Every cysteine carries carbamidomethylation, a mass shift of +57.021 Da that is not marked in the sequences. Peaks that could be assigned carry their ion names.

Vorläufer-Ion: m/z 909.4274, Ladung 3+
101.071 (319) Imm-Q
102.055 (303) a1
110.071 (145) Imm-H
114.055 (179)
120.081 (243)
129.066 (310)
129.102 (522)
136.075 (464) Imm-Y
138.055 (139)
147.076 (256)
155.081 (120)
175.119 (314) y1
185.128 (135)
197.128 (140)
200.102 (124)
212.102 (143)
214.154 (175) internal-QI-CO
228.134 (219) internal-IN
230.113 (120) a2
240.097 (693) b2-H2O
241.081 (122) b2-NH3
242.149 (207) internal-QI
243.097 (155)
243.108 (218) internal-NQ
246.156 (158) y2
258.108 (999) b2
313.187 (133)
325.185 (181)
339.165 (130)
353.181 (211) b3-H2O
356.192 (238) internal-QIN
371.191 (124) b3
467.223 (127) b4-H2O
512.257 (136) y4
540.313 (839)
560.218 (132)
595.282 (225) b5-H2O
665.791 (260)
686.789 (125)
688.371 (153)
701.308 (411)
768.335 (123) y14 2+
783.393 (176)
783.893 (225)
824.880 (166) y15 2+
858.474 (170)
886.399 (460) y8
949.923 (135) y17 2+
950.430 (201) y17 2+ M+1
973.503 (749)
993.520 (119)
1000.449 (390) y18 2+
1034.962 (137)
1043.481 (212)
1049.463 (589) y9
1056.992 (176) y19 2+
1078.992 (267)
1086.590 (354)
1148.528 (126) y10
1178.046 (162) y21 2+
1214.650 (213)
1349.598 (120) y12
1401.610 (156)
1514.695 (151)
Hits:
  EQINQLTSYIDASNVYGSTEHEAR picked at isotope +1 (0.90)
Calculated mass: 2724.2627 Da
Explained intensity: 51%
Organism: Homo sapiens

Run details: The origin of the sample is Homo sapiens. Enzyme: trypsin. The fragmentation method was HCD.